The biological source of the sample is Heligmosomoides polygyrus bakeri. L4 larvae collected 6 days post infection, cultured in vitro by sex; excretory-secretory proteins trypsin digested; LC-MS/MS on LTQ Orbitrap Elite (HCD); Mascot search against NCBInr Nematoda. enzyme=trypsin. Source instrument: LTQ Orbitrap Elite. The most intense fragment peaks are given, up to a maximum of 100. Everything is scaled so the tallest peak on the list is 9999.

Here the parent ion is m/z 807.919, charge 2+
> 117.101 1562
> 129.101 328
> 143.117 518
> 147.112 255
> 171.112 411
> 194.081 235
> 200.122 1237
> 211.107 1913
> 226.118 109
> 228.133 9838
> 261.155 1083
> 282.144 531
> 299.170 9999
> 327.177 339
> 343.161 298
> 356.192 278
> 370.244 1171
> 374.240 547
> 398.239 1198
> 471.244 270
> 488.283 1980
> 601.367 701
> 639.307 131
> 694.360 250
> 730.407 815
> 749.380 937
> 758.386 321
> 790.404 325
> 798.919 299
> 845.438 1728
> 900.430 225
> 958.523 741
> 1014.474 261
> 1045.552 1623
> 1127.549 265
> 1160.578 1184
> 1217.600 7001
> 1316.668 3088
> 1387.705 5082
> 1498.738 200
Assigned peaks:
- y1, 147.112
- y2, 261.155
- y3, 374.240
- y4, 488.283
- y5, 601.367
- y6, 730.407
- y7, 845.438
- y8, 958.523
- y9, 1045.552
- y10, 1160.578
- y11, 1217.600
- y12, 1316.668
- y13, 1387.705
- y13^2, 694.360
- y14^2, 758.386
- b2, 228.133
- b3, 299.170
- b4, 398.239
- b10, 1014.474
- b11, 1127.549
- y1-H2O, 129.101
- y14-NH3, 1498.738
- y14-H2O^2, 749.380
- b2-NH3, 211.107
- b3-NH3, 282.144
- b7-H2O, 639.307
- a4, 370.244
- precursor-H2O^2, 798.919
- int. AV-CO, 143.117
- int. AV, 171.112
- int. AVGD, 343.161
- int. QAVG, 356.192
- int. IDEI, 471.244
ID: VQAVGDSIDEINLNK
Posterior probability: 99%
Mods: none; Chemical formula: C68H115N19O26; Monoisotopic mass: 1613.8261 Da; Share of listed intensity explained: 93%; Bonds covered: 14 of 14; Protein match: DUF148 domain-containing protein (HPBE_LOCUS3578, A0A183FBN5); Taxon: Heligmosomoides polygyrus; Order not shown by the fragments: none